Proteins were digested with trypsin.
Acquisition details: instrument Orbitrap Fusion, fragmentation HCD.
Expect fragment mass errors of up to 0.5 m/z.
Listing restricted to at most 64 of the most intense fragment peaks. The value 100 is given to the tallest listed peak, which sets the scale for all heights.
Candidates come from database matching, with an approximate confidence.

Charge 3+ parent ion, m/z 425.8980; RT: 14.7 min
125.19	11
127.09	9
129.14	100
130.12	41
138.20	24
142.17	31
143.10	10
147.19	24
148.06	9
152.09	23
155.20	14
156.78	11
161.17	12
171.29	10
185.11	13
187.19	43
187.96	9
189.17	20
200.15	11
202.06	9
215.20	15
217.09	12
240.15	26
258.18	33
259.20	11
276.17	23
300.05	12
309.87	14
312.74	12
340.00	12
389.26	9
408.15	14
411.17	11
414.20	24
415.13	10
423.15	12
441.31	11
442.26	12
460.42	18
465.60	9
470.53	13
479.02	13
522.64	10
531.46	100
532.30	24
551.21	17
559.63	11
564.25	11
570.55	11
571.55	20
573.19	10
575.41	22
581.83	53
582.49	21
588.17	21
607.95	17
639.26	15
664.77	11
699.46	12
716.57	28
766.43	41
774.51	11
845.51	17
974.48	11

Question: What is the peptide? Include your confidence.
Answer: LTSEEKQALEK (99%)

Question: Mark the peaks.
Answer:
mz,ion
129.14,y_1-H2O
147.19,y_1
187.19,a_2
215.20,b_2
258.18,y_2-H2O
276.17,y_2
389.26,y_3
460.42,y_4
531.46,y_9^2+
581.83,y_10^2+
716.57,y_6
845.51,y_7
974.48,y_8

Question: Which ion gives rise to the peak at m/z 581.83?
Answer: That's y_10^2+ at m/z 581.83, in other words the last 10 residues (TSEEKQALEK), charge 2+.

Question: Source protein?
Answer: Crp/Fnr family transcriptional regulator (BK022_05920, A0A1S1P8P8), residues 15 to 25.

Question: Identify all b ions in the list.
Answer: b2.

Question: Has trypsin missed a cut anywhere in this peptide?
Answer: Yes, 1: after K6.